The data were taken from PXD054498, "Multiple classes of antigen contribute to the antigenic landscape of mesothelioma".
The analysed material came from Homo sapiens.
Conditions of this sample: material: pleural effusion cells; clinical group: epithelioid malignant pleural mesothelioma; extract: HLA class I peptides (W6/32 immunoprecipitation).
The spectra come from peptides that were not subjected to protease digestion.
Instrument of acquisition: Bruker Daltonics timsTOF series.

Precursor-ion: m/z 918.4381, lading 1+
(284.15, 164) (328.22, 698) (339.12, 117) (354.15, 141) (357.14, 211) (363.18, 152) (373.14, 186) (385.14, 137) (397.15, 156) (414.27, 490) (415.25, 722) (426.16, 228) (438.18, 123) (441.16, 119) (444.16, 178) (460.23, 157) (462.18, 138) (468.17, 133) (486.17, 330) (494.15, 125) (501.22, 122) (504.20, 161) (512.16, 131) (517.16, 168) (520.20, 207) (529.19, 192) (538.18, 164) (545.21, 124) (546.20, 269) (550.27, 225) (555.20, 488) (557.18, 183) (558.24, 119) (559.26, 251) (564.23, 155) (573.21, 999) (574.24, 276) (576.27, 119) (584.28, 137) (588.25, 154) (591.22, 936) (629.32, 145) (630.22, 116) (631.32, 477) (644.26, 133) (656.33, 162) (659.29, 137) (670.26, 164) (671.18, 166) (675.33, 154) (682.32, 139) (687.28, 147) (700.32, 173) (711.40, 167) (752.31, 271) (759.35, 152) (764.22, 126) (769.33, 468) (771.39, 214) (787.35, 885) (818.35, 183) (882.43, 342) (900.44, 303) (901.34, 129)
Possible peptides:
#1 AESDTSPVL 0.99
Formula: C38H63N9O17
Monoisotopic mass: 917.4342 Da
Mass error: -3.7 ppm
Intensity explained: 43%
Backbone bonds with an ion: 4 of 8
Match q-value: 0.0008
Order not fixed by the main ion series: A1-S3, D4-T5, P7-V8
Annotated peaks: 284.15: int SPV, 328.22: y3, 385.14: b4-H2O, 415.25: y4, 486.17: b5-H2O, 504.20: b5, 573.21: b6-H2O, 591.22: b6, 631.32: y6, 670.26: b7-H2O, 700.32: y7-H2O, 759.35: a8, 769.33: b8-H2O, 787.35: b8, 900.44: p-H2O